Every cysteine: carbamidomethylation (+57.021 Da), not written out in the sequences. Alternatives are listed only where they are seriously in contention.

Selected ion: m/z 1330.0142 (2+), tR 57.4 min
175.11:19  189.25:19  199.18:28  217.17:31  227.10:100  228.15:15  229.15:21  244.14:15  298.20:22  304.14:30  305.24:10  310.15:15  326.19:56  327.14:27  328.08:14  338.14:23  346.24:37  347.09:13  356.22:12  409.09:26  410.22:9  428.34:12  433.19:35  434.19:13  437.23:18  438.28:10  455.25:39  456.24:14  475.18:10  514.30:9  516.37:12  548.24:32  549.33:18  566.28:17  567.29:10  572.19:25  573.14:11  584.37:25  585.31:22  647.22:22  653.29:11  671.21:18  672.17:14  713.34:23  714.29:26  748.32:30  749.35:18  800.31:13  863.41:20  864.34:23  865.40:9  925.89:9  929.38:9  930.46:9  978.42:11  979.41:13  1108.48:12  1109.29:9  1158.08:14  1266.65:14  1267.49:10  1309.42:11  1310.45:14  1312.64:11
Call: SEEPEVEEEYESDEDDTVDEER
Certainty: 99%
Lower-ranked matches: -
Calculated mass: 2658.0100 Da
Error: +1.4 ppm
Explained intensity: 32%
Bonds covered: 15 of 21
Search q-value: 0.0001
Precursor neutral mass: 2658.014 Da
Fragment annotation:
175.11,y1
217.17,b2
304.14,y2
346.24,b3
433.19,y3
434.19,y3 M+1
548.24,y4
572.19,b5
573.14,b5 M+1
647.22,y5
653.29,b6-18
671.21,b6
748.32,y6
749.35,y6 M+1
800.31,b7
863.41,y7
929.38,b8
930.46,y15(2+)
978.42,y8
1309.42,y11

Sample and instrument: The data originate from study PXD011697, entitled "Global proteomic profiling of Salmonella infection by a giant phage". The sample was sourced from Salmonella phage SPN3US. The sample was digested using trypsin. MS/MS acquired on Orbitrap Fusion Lumos. MS2 resolution: low (0.5 m/z tolerance).